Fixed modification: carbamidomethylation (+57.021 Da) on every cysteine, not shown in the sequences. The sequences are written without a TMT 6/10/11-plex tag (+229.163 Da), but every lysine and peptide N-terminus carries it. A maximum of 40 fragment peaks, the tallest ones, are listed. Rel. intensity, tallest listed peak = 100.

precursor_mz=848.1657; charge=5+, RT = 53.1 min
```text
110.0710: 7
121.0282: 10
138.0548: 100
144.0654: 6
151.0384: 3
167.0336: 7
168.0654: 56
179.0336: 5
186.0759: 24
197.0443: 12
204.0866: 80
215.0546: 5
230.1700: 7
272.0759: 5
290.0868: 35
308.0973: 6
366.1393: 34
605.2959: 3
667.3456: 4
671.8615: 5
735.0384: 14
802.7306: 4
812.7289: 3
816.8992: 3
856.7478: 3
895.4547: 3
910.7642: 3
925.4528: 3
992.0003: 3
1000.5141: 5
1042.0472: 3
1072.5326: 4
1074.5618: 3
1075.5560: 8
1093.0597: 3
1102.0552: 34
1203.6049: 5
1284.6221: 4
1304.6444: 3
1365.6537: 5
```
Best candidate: HTEQAEFHVSDN(HexNAc4Hex5NeuGc2)K (highly likely)
Elemental formula: C165[13C]8H272N28[15N]2O91
Calculated monoisotopic mass: 4235.7788 Da
Matched intensity: 86%
Measured neutral mass: 4235.792 Da
Order not shown by the fragments: H1-E6, V9-K13
Peak labels:
  138.05 HexNAc fragment
  204.09 HexNAc
  168.07 HexNAc-2H2O
  290.09 NeuGc-H2O
  366.14 HexHexNAc
  1102.06 Y1²⁺
  186.08 HexNAc-H2O
  735.04 Y1³⁺
  1075.56 y7
  230.17 whole tag
  110.07 imm H
  308.10 NeuGc
  144.07 HexNAc fragment
  1365.65 Y4²⁺
  1203.60 Y2²⁺
  1000.51 Y0²⁺
  802.73 Y2³⁺
  667.35 Y0³⁺
  1284.62 Y3²⁺
  1072.53 b7
  856.75 Y3³⁺
  605.30 b8²⁺
  910.76 Y4³⁺
  925.45 b6

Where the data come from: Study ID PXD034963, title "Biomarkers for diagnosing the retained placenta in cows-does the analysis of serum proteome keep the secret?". Material from Bos taurus was analysed. The study asked whether the serum proteome of dairy cows reveals biomarkers of retained placenta. Serum collected 12-24 h after calving from 9 cows with retained placenta and 6 with physiologic puerperium was compared by TMT-labelled LC-MS/MS, with each run holding five samples plus a pooled internal standard. Conditions of this sample: material: serum; time: 12-24 h after calving; mixed groups: retained placenta and physiologic puerperium samples plus pooled internal standard. The protease used was trypsin. For these measurements the instrument was Q Exactive.